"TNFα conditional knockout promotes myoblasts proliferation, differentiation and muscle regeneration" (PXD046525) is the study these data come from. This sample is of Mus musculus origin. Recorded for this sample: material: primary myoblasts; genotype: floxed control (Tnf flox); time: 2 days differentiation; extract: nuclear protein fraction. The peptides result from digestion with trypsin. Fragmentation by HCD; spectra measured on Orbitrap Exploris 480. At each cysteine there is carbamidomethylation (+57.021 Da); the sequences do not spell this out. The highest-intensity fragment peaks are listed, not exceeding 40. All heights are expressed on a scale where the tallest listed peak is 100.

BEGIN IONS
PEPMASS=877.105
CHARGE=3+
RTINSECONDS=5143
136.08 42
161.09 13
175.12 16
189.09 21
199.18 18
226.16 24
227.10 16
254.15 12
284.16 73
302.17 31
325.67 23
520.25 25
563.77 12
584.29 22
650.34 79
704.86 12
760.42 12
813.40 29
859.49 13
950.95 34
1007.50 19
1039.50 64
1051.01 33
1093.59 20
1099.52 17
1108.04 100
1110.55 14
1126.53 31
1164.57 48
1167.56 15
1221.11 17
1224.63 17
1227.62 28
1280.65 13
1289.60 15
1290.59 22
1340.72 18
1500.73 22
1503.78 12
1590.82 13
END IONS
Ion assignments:
- 175.12: y1+ +R
- 650.34: y6+
- 325.67: y6++
- 813.40: y7+ +Y
- 1039.50: y9+ +PE
- 520.25: y9++
- 1126.53: y10+ +S
- 563.77: y10++
- 1289.60: y11+ +Y
- 950.95: y16++
- 1007.50: y17++ +L
- 1051.01: y18++ +S
- 1108.04: y19++ +N
- 1164.57: y20++ +I
- 1221.11: y21++ +L
- 189.09: b2+ +ST
- 302.17: b3+ +L
- 1227.62: b11+
- 1340.72: b12+ +L
- 1503.78: b13+ +Y
- 1590.82: b14+ +S
- 1099.52: y19-NH3++
- 284.16: b3-H2O+
- 161.09: a2+
- 227.10: PE internal
- 136.08: Imm-Y
- 1290.59: y11+ iso1
Proposed peptide: STLINSLFLTDLYSPEYPGPSHR plus a sodium ion in place of a proton (+21.982 Da), site not determined
How sure: 90%